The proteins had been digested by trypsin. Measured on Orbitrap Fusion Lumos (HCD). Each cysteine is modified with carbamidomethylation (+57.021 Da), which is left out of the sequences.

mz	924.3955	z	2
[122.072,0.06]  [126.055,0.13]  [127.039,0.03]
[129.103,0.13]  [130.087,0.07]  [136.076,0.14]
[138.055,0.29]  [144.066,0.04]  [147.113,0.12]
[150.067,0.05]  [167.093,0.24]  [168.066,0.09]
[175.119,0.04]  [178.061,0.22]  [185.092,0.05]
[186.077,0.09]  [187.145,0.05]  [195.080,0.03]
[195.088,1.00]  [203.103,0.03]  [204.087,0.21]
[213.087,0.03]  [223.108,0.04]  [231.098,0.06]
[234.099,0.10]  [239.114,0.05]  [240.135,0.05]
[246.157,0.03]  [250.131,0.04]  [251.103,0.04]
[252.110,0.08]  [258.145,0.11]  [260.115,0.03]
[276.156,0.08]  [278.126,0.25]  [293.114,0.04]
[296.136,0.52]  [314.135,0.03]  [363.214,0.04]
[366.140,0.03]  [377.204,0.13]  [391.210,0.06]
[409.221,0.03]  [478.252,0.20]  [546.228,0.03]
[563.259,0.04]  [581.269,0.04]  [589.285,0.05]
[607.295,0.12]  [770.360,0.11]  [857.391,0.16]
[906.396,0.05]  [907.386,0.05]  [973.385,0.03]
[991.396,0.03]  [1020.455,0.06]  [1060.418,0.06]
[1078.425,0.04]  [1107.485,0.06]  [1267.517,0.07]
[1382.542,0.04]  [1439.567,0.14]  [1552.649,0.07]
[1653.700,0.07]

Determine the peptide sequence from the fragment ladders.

Precursor: m/z 924.3955; charge: 2+; neutral mass: 1846.776 Da.

y fragments, read from the C-terminus, starting with one water and one proton (19.018):
y1 147.113: +128.095 = K
y2 276.156: +129.043 = E
y3 377.204: +101.048 = T
y4 478.252: +101.048 = T
y5 607.295: +129.043 = E
y6 770.360: +163.065 = Y
y7 857.391: +87.031 = S
y8 1020.455: +163.064 = Y
y9 1107.485: +87.030 = S
y10 1267.517: +160.032 = C(+57.02)
y11 1382.542: +115.025 = D
y12 1439.567: +57.025 = G
y13 1552.649: +113.082 = L/I
y14 1653.700: +101.051 = T
From: last y ion; to: whole peptide (MH+); difference: 194.08 = maybe G + H; order not shown

b series read N-terminus first; origin at a proton (1.007):
b2 195.088: +194.081 = maybe G + H; order not shown
b3 296.136: +101.048 = T
b4 409.221: +113.085 = L/I
b6 581.269: +172.048 = maybe D + G; order not shown
b? 991.396: +410.127 = a gap (residues unknown)
b? 1078.425: +87.029 = S

So far the sequence reads [194.081 Da]TLGDCSYSYETTEK, with masses in place of the unread parts. Read L as L or I.

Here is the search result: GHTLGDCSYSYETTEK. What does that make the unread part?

194.081: GH, 194.080 by calculation
The peptide's calculated mass is 1846.768 Da.

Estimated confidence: secure, 99%
Marked peaks:
y1 147.11
y2 276.16
y3 377.20
y4 478.25
y5 607.30
y6 770.36
y7 857.39
y8 1020.46
y9 1107.49
y10 1267.52
y11 1382.54
y12 1439.57
y13 1552.65
y14 1653.70
b2 195.09
b3 296.14
b4 409.22
b6 581.27
b9 991.40
b10 1078.43
y1-18 129.10
y1-17 130.09
y2-18 258.15
y5-18 589.29
b3-18 278.13
b4-18 391.21
b6-18 563.26
b9-18 973.39
b10-18 1060.42
a2 167.09
int TT-18 185.09
int TT 203.10
int ET-18 213.09
int SY-28 223.11
int ET 231.10
int HT 239.11
int SY 251.10
int YE 293.11
Y immonium 136.08